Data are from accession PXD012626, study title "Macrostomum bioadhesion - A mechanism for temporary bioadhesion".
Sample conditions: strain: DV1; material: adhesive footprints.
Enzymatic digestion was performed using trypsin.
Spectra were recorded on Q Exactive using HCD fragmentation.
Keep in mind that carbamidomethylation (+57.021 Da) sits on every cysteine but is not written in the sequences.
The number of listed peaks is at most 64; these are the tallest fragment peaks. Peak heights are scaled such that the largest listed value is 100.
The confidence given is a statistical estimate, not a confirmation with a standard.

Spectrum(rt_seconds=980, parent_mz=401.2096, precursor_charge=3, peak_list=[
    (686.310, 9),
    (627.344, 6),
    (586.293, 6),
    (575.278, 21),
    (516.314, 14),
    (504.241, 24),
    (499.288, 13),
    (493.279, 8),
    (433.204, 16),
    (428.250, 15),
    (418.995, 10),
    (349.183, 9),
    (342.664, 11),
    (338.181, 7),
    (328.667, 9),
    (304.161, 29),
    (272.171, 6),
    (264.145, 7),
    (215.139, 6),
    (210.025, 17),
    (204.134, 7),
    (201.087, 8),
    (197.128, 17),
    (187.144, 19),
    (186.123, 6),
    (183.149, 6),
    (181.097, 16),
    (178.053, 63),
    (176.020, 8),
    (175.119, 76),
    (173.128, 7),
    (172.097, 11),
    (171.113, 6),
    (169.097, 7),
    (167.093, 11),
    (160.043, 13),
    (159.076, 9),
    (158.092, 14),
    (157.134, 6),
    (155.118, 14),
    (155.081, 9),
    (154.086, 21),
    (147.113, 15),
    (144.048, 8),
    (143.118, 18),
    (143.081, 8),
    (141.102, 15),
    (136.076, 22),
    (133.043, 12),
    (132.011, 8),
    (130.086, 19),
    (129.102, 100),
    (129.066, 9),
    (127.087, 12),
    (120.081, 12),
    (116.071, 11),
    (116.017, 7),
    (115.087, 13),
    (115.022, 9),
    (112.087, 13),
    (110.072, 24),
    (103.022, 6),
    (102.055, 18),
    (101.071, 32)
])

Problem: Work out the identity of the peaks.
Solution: y1 +R at 175.119 | y2 +E at 304.161 | y3 +E at 433.204 | y4 +A at 504.241 | y5 +A at 575.278 | b4 at 428.250 | b5 +A at 499.288 | b6 +Q at 627.344 | y1-NH3 at 158.092 | y6-NH3 at 686.310 | Imm-Q at 101.071 | Imm-E at 102.055 | Imm-R-NH3 at 112.087

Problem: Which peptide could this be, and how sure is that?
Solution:
* KVEAAQAAEER (near certain)